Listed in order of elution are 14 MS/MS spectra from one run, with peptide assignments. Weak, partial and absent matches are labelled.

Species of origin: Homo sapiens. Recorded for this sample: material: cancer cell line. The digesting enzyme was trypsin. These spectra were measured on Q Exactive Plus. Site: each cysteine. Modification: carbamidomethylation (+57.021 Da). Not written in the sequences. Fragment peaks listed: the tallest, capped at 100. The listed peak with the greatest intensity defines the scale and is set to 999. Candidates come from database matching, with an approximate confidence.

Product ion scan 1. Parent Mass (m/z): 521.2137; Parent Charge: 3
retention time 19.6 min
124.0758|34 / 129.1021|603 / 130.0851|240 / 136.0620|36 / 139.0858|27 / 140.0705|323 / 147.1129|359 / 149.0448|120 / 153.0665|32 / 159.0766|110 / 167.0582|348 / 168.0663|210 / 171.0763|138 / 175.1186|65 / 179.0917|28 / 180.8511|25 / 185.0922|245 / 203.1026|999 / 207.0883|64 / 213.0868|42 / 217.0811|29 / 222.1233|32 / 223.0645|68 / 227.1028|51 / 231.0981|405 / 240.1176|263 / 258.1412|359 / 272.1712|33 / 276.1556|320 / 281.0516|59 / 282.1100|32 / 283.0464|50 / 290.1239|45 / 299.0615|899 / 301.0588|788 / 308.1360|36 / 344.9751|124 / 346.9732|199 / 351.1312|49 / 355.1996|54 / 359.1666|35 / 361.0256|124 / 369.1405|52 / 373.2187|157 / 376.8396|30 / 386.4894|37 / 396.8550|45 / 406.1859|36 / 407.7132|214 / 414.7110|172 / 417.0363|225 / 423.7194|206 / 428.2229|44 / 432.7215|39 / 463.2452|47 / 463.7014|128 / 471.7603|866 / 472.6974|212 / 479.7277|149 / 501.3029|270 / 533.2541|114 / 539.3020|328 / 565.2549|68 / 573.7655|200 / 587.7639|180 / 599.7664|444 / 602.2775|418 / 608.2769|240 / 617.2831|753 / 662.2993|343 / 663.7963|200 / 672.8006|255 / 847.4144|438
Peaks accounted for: y1 147.11; y2 276.16; y3 2+ 203.10; y4 533.25; y5 662.30; y7 847.41; b2 231.10; y1-H2O 129.10; y1-NH3 130.09; y8-H2O 2+ 479.73; y10-H3PO4 2+ 573.77; y11-H3PO4 2+ 617.28; b2-H2O 213.09
Possible peptides:
#1 TESS[Phospho]TEGKEQEEK (prob. 80%)
#2 TESST[Phospho]EGKEQEEK (prob. 15%)

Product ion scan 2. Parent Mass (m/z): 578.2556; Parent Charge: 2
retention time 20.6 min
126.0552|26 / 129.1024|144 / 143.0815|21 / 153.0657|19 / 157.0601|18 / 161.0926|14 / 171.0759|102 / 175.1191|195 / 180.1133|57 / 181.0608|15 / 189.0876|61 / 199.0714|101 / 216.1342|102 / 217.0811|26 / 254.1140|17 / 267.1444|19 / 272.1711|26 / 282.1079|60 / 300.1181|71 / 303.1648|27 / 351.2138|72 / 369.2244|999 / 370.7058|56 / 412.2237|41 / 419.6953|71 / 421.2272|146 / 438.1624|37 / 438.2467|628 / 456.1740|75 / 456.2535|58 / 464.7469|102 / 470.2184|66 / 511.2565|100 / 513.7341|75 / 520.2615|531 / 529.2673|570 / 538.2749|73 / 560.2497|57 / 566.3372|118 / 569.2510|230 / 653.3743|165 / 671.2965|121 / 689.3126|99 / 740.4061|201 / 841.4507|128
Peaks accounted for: y1 175.12; y2 272.17; y3 369.22; y7 2+ 419.70; y8 2+ 470.22; y9 2+ 513.73; b2 217.08; y3-H2O 351.21; y4-H3PO4 438.25; y5-H3PO4 566.34; y6-H3PO4 653.37; y7-H3PO4 740.41; y7-H3PO4 2+ 370.71; y8-H3PO4 841.45; y8-H3PO4 2+ 421.23; y9-H3PO4 2+ 464.75; b2-H2O 199.07; b3-H2O 300.12; b7-H3PO4 689.31; a2 189.09; precursor-H3PO4 2+ 529.27; precursor-H2O 2+ 569.25; SK internal 216.13; SSK internal 303.16
Possible peptides:
#1 ESTSSKS[Phospho]PPR (prob. 95%)

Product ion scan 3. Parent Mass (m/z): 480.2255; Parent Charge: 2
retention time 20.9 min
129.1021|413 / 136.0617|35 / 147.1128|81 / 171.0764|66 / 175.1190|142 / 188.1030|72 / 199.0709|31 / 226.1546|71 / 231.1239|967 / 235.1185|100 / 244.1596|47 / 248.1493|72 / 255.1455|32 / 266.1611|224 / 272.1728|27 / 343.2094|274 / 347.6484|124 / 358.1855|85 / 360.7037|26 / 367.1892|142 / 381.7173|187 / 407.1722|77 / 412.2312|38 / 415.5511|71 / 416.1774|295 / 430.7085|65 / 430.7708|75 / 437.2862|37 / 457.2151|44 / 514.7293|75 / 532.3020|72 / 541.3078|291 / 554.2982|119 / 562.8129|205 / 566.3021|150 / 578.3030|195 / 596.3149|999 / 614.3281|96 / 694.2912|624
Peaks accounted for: y1 175.12; y3 343.21; y6 694.29; y6 2+ 347.65; y7 2+ 416.18; b2 266.16; y4-H3PO4 412.23; y6-H3PO4 596.31; y7-H3PO4 2+ 367.19; y7-H2O 2+ 407.17; b2-H2O 248.15; HP internal 235.12
Possible peptides:
#1 KHPSS[Phospho]PAR (prob. 85%)
#2 KHPS[Phospho]SPAR (prob. 10%)

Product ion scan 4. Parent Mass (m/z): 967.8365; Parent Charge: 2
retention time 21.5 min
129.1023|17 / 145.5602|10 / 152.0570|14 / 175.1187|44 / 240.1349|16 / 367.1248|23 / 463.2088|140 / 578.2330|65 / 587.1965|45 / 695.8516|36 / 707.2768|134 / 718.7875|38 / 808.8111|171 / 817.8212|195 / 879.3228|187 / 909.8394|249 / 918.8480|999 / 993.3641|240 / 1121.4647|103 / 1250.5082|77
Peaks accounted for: y1 175.12; y3 463.21; y4 578.23; y5 707.28; y7 879.32; y8 993.36; y9 1121.46; y10 1250.51; y12 2+ 718.79; y14-H3PO4 2+ 817.82; b6-H3PO4 587.20; precursor-H3PO4 2+ 918.85
Possible peptides:
#1 SDES[Phospho]GEEKNGDEDCQR (prob. 90%)
#2 S[Phospho]DESGEEKNGDEDCQR (prob. 5%)

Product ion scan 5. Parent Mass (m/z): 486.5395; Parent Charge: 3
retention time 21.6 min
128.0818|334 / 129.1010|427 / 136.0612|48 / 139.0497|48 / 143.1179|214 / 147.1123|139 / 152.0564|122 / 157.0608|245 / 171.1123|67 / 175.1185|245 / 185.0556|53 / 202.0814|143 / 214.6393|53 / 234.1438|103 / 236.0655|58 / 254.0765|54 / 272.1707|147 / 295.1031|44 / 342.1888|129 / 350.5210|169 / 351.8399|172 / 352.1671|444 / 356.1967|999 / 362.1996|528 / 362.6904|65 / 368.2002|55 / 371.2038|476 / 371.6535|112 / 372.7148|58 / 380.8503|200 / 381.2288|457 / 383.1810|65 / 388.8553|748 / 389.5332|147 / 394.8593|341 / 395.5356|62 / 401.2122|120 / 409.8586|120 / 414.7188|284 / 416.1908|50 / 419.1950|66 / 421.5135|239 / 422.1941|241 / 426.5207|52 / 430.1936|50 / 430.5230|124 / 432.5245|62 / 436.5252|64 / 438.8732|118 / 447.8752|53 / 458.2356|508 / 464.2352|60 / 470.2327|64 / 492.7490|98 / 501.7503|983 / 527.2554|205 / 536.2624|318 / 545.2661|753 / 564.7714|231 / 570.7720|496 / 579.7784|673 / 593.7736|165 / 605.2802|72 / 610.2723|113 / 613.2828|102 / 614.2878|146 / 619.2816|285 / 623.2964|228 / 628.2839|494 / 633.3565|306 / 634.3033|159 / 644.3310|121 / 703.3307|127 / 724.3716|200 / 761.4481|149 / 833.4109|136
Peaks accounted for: y1 175.12; y2 272.17; y3 2+ 214.64; y6 2+ 371.20; y7 2+ 414.72; y8 2+ 458.24; y9 2+ 501.75; y10 2+ 545.27; b2 202.08; y6-NH3 724.37; y6-H2O 2+ 362.20; y6-NH3 2+ 362.69; y9-H2O 2+ 492.75; y10-H2O 2+ 536.26; y11-H3PO4 2+ 579.78; y12-H3PO4 2+ 623.30; b2-NH3 185.06; PSER internal 470.23
Possible peptides:
#1 NSS[Phospho]SSSSPSERPR (prob. 80%)
#2 NSSS[Phospho]SSSPSERPR (prob. 15%)

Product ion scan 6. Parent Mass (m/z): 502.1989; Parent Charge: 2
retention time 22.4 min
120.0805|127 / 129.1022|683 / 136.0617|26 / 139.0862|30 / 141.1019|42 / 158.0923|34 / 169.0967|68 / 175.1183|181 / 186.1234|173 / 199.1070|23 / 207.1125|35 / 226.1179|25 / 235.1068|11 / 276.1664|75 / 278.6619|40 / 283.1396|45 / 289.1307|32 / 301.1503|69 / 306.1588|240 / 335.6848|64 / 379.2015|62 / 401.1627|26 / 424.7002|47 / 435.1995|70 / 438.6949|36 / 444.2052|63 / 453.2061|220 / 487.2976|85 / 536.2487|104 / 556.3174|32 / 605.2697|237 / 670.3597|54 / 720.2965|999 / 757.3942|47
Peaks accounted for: y1 175.12; y2 306.16; y3 435.20; y4 536.25; b2 186.12; b3 301.15; y1-NH3 158.09; y2-NH3 289.13; y5-H3PO4 605.27; y6-H3PO4 720.30; y7-H3PO4 2+ 424.70; b2-NH3 169.10; b3-H2O 283.14; precursor-H3PO4 2+ 453.21
Possible peptides:
#1 GKDS[Phospho]TEMR (prob. 98%)

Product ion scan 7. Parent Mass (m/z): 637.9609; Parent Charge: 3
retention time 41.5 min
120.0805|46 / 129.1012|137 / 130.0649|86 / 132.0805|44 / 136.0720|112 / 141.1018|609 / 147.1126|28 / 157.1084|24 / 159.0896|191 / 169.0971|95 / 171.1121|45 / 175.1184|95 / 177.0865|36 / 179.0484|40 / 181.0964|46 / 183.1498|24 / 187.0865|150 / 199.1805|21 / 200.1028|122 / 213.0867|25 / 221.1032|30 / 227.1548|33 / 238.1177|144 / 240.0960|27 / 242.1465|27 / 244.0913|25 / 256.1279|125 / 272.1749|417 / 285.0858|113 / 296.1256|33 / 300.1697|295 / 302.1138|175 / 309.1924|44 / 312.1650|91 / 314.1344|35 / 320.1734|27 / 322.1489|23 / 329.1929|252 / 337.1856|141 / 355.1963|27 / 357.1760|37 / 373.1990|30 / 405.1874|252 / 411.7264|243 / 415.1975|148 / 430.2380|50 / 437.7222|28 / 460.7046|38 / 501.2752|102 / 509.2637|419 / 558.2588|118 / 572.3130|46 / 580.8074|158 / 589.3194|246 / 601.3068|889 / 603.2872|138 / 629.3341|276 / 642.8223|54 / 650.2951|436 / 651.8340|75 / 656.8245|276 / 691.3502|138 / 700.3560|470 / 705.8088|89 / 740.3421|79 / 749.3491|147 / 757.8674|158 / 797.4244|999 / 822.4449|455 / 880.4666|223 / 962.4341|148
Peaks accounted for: y1 175.12; y3 329.19; y4 430.24; y5 501.28; y6 572.31; y7 629.33; y9 797.42; y11 2+ 558.26; y13 2+ 650.30; y15 2+ 749.35; b2 300.17; b3 415.20; y1-H2O 157.11; y3-NH3 312.17; y10-H3PO4 880.47; y11-H3PO4 2+ 509.26; y13-H3PO4 2+ 601.31; y14-H3PO4 2+ 651.83; y15-H3PO4 2+ 700.36; y15-H2O 2+ 740.34; y16-H3PO4 2+ 757.87; a2 272.17; PA-CO internal 141.10; PA internal 169.10; AGA internal 200.10; DP internal 213.09; TPG-H2O internal 238.12; TPG internal 256.13; DPT-H2O internal 296.13; WD internal 302.11; DPT internal 314.13; PSH internal 322.15; immonium W 159.09
Possible peptides:
#1 IWDPTPSHT[Phospho]PAGAATPGR (prob. 99%)

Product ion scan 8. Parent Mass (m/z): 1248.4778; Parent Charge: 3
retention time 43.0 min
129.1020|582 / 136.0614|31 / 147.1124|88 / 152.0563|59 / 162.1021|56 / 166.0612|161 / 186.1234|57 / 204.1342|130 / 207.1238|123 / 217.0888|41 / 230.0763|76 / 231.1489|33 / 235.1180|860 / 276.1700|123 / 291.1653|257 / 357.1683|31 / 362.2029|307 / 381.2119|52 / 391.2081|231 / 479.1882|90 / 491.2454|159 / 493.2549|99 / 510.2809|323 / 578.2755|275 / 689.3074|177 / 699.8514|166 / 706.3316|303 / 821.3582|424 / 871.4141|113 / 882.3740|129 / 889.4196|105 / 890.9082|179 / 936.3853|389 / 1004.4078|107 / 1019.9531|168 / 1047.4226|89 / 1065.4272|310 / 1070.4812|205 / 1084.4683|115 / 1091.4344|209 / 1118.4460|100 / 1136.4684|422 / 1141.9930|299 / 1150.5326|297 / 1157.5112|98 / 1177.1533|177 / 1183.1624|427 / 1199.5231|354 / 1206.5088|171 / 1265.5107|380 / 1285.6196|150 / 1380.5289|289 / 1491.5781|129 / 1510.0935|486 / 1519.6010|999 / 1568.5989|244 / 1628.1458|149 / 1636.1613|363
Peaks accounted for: y1 147.11; y2 204.13; y3 291.17; y4 362.20; y5 491.25; y6 578.28; y7 706.33; y8 821.36; y9 936.39; y10 1065.43; y11 1136.47; y12 1265.51; y13 1380.53; b2 276.17; b4 510.28; b9 1070.48; b10 1157.51; b11 1285.62; b12 2+ 699.85; y1-H2O 129.10; y2-H2O 186.12; y7-NH3 689.31; y10-H2O 1047.42; y11-H2O 1118.45; y14-H2O 1491.58; y28-H3PO4 2+ 1568.60; b4-NH3 493.25; b15-H3PO4 2+ 882.37; b17-H3PO4 2+ 1004.41; PH-CO internal 207.12; PH internal 235.12
Possible peptides:
#1 FKPHPSNMMSKLS[Phospho]S[Phospho]EDEEEDEAEDDQSEASGK (prob. 95%)

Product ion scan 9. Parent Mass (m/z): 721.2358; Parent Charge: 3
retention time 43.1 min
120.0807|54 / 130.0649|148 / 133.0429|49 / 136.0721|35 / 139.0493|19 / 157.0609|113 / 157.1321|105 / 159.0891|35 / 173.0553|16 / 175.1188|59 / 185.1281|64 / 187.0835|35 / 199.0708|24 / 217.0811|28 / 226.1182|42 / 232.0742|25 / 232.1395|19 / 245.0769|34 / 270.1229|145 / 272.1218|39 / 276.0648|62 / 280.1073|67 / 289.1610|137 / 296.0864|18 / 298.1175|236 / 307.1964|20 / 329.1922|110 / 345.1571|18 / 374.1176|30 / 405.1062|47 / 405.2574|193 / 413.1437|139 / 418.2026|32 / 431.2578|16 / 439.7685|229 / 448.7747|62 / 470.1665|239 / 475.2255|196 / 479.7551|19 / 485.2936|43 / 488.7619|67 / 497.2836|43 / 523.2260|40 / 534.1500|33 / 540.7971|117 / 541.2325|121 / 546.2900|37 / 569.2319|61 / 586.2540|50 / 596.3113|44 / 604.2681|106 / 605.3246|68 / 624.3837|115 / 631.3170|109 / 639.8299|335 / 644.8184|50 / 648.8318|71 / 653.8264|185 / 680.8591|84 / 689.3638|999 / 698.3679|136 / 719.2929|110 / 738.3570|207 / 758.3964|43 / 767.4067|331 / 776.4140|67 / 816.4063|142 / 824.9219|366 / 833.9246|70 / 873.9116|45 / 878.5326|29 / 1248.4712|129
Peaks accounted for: y1 175.12; y2 232.14; y3 289.16; y4 418.20; y5 475.23; y6 604.27; y7 719.29; b2 185.13; b3 345.16; y6-H2O 586.25; a2 157.13; immonium F 120.08; immonium C(cam) 133.04
Possible peptides:
#1 IACDEEFS[Phospho]DS[Phospho]EDEGEGGR (prob. 90%)

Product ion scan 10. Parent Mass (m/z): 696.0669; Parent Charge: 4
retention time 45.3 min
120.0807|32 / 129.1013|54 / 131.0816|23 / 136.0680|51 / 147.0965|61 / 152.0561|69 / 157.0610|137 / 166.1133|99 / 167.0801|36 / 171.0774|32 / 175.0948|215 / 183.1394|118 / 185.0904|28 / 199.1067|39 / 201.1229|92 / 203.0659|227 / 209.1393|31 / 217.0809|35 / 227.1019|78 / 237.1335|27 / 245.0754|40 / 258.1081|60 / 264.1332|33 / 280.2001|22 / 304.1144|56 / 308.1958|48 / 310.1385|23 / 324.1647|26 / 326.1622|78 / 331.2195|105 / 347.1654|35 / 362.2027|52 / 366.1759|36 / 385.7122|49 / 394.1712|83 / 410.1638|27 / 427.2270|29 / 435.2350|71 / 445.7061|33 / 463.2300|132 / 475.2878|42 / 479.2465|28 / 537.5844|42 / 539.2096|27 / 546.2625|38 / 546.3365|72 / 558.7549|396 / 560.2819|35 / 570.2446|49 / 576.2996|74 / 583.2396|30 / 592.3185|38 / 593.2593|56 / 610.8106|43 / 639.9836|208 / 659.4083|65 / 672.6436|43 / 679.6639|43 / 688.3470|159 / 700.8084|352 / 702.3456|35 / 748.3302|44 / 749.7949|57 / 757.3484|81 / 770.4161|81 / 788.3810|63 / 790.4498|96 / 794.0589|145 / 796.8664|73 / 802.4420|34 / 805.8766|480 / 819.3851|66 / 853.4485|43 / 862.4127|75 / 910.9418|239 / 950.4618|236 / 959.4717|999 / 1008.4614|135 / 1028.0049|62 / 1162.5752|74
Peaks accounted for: y2 331.22; y2 2+ 166.11; y5 2+ 324.16; y7 2+ 445.71; y9 2+ 558.75; y12 2+ 749.79; y14 3+ 570.24; y17 2+ 1008.46; y17 3+ 672.64; b2 203.07; b3 304.11; y10-H3PO4 2+ 593.26; y12-H3PO4 2+ 700.81; y13-H3PO4 2+ 757.35; y14-H3PO4 2+ 805.88; y15-H3PO4 2+ 862.41; y16-H3PO4 2+ 910.94; y17-H3PO4 2+ 959.47; y18-H3PO4 2+ 1028.00; b7-H2O 748.33; TP internal 199.11; IS internal 201.12; VH-CO internal 209.14; DT internal 217.08; PE internal 227.10; VH internal 237.13; PPL internal 308.20; EVH internal 366.18; PEVH internal 463.23; PEVHP internal 560.28
Possible peptides:
#1 SDTPEVHPPLPISQS[Phospho]PENESNDRR (prob. 95%)

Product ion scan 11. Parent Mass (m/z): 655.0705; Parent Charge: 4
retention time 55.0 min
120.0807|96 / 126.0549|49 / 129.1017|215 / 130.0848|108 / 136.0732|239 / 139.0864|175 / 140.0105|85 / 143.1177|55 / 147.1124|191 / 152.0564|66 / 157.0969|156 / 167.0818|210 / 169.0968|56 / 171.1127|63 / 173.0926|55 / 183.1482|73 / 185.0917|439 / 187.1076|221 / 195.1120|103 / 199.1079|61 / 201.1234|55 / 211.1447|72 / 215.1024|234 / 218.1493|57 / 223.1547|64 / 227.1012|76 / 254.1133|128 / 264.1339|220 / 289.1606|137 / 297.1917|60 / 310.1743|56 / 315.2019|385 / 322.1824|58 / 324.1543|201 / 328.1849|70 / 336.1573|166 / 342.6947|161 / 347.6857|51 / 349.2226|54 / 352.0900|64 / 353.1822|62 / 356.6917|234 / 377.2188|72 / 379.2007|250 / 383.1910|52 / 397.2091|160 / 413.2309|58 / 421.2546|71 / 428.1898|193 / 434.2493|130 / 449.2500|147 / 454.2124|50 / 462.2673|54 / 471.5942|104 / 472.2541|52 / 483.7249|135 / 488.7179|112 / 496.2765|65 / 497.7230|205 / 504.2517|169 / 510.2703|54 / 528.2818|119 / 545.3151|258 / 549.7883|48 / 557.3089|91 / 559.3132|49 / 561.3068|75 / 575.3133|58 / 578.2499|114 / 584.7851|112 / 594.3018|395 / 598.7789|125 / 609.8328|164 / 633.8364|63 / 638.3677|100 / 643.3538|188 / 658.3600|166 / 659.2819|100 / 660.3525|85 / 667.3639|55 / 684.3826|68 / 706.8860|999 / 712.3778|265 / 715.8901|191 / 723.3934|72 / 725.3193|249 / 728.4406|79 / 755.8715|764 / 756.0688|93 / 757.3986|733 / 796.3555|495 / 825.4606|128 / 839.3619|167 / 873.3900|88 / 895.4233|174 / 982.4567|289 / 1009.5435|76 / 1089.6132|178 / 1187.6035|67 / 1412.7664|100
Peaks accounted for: y1 147.11; y2 218.15; y3 315.20; y4 462.27; y10 1187.60; y10 2+ 594.30; y13 2+ 755.87; y13 3+ 504.25; y20 3+ 756.07; b2 185.09; b3 352.09; b6 659.28; b9 2+ 497.72; y1-H2O 129.10; y1-NH3 130.08; y2-NH3 201.12; y3-H2O 297.19; y10-H3PO4 1089.61; y10-H3PO4 2+ 545.32; y11-H3PO4 2+ 609.83; y13-H3PO4 1412.77; y13-H3PO4 2+ 706.89; b2-H2O 167.08; b3-H3PO4 254.11; b6-H3PO4 561.31; b7-H3PO4 658.36; b8-H2O 839.36; b9-H2O 2+ 488.72; b10-H3PO4 1009.54; a2 157.10; PA internal 169.10; PT-CO internal 171.11; PL-CO internal 183.15; PP internal 195.11; PT internal 199.11; PL internal 211.14; PE internal 227.10; PPE internal 324.15; LPTH internal 449.25; PPFPA internal 510.27; PPLPTH internal 643.35; immonium F 120.08
Possible peptides:
#1 SPS[Phospho]PPLPTHIPPEPPRT[Phospho]PPFPAK (prob. 70%)
#2 S[Phospho]PSPPLPTHIPPEPPRT[Phospho]PPFPAK (prob. 20%)
#3 SPSPPLPT[Phospho]HIPPEPPRT[Phospho]PPFPAK (prob. 10%)

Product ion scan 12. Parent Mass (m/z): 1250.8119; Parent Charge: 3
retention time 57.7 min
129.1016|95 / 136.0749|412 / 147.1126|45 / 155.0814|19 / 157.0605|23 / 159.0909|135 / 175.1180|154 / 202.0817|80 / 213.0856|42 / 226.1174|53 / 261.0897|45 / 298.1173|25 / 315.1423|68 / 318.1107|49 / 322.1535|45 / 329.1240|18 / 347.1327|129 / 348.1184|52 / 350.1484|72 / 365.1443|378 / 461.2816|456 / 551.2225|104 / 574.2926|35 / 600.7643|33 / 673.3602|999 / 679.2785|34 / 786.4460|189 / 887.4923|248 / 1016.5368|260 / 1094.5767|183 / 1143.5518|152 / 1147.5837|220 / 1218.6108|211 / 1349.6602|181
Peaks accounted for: y1 175.12; y4 461.28; y6 673.36; y7 786.45; y8 887.49; y9 1016.54; y10 1147.58; y10 2+ 574.29; y11 1218.61; y12 1349.66; b2 202.08; b3 365.14; b4 551.22; b5 679.28; b3-H2O 347.13; b3-NH3 348.12; PD internal 213.09; ME internal 261.09; WQ internal 315.14; ADM internal 318.11; YW-CO internal 322.15; YW internal 350.15; immonium Y 136.07; immonium W 159.09
Possible peptides:
#1 NSYWQCSECDQAGSS[Phospho]DMEADMAMETLPDGTKR (prob. 30%)
#2 NSYWQCSECDQAGS[Phospho]SDMEADMAMETLPDGTKR (prob. 30%)
#3 NSYWQCS[Phospho]ECDQAGSSDMEADMAMETLPDGTKR (prob. 25%)

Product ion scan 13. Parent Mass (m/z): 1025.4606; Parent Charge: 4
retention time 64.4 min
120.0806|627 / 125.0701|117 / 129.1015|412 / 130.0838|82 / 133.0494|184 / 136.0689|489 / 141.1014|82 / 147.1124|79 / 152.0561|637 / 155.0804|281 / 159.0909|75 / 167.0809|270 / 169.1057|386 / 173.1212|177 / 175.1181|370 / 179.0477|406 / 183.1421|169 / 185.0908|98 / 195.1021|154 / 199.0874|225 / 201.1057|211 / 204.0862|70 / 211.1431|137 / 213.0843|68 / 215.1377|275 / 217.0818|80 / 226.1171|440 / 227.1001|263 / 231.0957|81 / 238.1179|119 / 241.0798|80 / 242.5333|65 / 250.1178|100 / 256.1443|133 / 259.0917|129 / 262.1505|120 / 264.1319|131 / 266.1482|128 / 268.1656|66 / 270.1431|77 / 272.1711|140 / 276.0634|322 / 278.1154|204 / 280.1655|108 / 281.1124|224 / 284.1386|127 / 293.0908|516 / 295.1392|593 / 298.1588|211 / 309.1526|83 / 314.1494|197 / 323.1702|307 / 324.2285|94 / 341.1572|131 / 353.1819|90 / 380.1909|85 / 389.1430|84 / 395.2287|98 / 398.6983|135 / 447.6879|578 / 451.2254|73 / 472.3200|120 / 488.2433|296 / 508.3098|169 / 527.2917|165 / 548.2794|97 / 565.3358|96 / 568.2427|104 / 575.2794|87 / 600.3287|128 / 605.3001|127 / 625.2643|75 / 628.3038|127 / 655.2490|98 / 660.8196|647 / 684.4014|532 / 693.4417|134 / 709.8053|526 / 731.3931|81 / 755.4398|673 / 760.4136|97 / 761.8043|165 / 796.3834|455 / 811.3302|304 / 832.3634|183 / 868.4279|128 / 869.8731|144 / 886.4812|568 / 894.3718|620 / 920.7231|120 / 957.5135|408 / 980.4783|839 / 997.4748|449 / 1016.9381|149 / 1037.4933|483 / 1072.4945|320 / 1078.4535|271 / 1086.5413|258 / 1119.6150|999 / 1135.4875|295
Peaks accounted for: y1 175.12; y2 262.15; y4 488.24; y5 655.25; y8 894.37; y8 2+ 447.69; y10 1078.45; y11 1135.49; y11 2+ 568.24; y13 2+ 709.81; b9 997.47; y6-H3PO4 628.30; y8-H3PO4 796.38; y8-H3PO4 2+ 398.70; y10-H3PO4 980.48; y11-H3PO4 1037.49; y13-H3PO4 2+ 660.82; y22-H3PO4 2+ 1086.54; LGP internal 268.17; PWG internal 341.16; PPSA internal 353.18; immonium F 120.08; immonium W 159.09
Possible peptides:
#1 QSHFPETLGPPSASS[Phospho]PESPVLAASPEPWGPSPAAS[Phospho]PESR (prob. 40%)
#2 QSHFPETLGPPSASSPES[Phospho]PVLAASPEPWGPSPAAS[Phospho]PESR (prob. 15%)
#3 QSHFPETLGPPSAS[Phospho]SPESPVLAASPEPWGPSPAAS[Phospho]PESR (prob. 10%)
#4 QSHFPETLGPPS[Phospho]ASSPESPVLAASPEPWGPSPAAS[Phospho]PESR (prob. 10%)

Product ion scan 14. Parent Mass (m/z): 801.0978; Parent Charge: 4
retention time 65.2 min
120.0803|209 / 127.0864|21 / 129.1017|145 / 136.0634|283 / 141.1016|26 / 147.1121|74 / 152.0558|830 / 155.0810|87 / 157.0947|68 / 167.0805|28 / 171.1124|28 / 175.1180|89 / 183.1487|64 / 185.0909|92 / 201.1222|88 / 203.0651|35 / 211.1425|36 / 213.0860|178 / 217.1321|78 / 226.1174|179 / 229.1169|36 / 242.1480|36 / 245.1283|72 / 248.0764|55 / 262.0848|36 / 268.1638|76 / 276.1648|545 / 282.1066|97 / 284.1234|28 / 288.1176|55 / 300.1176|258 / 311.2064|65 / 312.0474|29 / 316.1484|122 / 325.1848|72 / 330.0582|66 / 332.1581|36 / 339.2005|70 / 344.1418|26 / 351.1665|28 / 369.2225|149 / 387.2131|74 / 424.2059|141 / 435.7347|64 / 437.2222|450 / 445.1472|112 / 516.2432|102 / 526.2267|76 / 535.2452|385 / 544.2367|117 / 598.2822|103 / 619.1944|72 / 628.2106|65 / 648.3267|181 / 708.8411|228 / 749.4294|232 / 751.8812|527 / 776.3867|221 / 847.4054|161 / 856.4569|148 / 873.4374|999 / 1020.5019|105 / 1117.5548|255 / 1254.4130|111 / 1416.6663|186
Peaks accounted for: y1 175.12; y2 276.16; y5 535.25; y6 648.33; y8 776.39; y9 873.44; y9 2+ 437.22; y10 1020.50; y11 1117.55; y14 1416.67; y14 2+ 708.84; b2 262.08; b4-H3PO4 445.15; b11-H2O 1254.41; PG-CO internal 127.09; PG internal 155.08; SP-CO internal 157.09; SP-H2O internal 167.08; LG internal 171.11; SP internal 185.09; DI-CO internal 201.12; DS internal 203.07; PD internal 213.09; PF-CO internal 217.13; PQ internal 226.12; DI internal 229.12; GAL internal 242.15; PF internal 245.13; PDS-H2O internal 282.11; PDS internal 300.12; SDI internal 316.15; SPF internal 332.16; PGAL internal 339.20; PDSPF internal 544.24; immonium F 120.08
Possible peptides:
#1 TCNS[Phospho]PQNSTDSVSDIVPDSPFPGALGSDTR (prob. 75%)
#2 TCNSPQNS[Phospho]TDSVSDIVPDSPFPGALGSDTR (prob. 5%)